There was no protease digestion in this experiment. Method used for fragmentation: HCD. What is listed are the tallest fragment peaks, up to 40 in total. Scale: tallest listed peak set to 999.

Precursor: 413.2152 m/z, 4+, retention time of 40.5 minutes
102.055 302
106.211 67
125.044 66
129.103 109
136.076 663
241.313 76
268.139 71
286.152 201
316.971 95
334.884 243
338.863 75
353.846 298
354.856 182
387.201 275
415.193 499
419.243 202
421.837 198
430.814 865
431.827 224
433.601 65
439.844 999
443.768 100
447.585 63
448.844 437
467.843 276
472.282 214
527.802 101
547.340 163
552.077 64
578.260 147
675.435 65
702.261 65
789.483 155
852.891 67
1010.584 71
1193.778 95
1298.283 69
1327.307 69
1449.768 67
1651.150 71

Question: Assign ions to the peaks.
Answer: 102.055 = immonium E; 136.076 = immonium Y; 268.139 = b2-H2O; 286.152 = b2; 387.201 = a3; 415.193 = b3; 419.243 = y3; 443.768 = y7++; 472.282 = y8++; 527.802 = y9-H2O++; 547.340 = y4; 578.260 = b4; 675.435 = y5; 789.483 = y6

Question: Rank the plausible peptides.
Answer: REEYEGPNKKPRF (prob. 99%)